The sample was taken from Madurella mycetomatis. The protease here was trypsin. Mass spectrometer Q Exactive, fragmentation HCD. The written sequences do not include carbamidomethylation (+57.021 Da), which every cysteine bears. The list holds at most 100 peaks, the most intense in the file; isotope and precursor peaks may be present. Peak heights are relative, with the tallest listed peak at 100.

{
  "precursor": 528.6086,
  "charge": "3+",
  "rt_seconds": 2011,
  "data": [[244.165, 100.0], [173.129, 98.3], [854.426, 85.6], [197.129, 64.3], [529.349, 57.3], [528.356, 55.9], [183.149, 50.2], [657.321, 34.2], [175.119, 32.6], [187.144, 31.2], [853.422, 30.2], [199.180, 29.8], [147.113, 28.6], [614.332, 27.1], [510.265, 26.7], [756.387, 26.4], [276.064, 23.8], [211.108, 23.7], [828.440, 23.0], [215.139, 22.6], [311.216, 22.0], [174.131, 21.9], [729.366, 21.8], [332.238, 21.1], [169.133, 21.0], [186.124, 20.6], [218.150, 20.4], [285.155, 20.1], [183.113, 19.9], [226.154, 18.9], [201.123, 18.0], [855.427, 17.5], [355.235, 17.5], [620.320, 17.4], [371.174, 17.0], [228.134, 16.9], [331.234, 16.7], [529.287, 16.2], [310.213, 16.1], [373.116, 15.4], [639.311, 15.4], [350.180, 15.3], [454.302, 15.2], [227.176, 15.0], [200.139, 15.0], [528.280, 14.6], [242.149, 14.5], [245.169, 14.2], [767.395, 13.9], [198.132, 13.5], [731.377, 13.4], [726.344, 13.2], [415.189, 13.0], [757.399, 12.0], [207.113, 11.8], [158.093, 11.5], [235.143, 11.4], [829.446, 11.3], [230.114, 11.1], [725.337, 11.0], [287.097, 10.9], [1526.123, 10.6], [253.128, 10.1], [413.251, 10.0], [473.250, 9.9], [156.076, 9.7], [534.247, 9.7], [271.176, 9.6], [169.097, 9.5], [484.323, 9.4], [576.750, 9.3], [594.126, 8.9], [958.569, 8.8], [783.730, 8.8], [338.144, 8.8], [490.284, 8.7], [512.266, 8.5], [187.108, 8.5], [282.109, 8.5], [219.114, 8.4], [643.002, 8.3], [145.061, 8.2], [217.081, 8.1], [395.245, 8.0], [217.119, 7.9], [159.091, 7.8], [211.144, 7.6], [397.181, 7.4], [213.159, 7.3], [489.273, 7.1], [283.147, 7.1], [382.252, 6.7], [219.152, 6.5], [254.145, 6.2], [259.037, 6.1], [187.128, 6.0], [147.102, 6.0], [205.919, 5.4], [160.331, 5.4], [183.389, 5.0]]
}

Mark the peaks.
y1 +K	147.11
y2 +P	244.17
y4 +PI	454.30
y5 +C	614.33
y6 +D	729.37
b4	287.10
b5 +K	415.19
b7 +IE	657.32
b8 +V	756.39
y2-H2O	226.15
b5-H2O	397.18
b6-H2O	510.27
b7-H2O	639.31
a2	145.06
int CPI	371.17
int DCP	373.12
y2 iso1	245.17

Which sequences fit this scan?
DGGGKIEVVDCPIPK
Match probability: 99%

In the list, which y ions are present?
y1, y2, y4, y5 and y6.